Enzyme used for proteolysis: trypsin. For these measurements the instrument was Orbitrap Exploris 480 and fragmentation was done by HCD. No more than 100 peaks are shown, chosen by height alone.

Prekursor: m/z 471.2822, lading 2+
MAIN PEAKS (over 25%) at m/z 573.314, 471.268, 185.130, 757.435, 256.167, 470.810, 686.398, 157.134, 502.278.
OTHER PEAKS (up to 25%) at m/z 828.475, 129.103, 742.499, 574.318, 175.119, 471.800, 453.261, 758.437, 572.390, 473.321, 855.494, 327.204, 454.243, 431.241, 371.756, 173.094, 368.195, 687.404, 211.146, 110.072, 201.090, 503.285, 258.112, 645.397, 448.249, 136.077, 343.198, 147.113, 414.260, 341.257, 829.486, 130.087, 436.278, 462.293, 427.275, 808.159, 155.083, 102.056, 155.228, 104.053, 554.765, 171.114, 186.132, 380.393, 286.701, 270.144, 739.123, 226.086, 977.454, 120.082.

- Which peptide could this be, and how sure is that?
  IAAIAAANAR
Conf.: 0.99

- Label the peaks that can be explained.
  573.314 y6, 185.130 b2, 757.435 y8, 256.167 b3, 686.398 y7, 157.134 a2, 502.278 y5, 828.475 y9, 574.318 y6 M+1, 175.119 y1, 758.437 y8 M+1, 327.204 internal-AAIA, 431.241 y4, 687.404 y7 M+1, 503.285 y5 M+1, 829.486 y9 M+1, 186.132 b2 M+1

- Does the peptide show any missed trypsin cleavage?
  Count: 0.

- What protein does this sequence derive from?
  Histidine kinase (C3Y92_15445, A0A4P6HMT6, Solidesulfovibrio carbinolicus), residues 471 to 480.

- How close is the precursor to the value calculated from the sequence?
  We calculate m/z 471.2800, so the error is +4.7 ppm.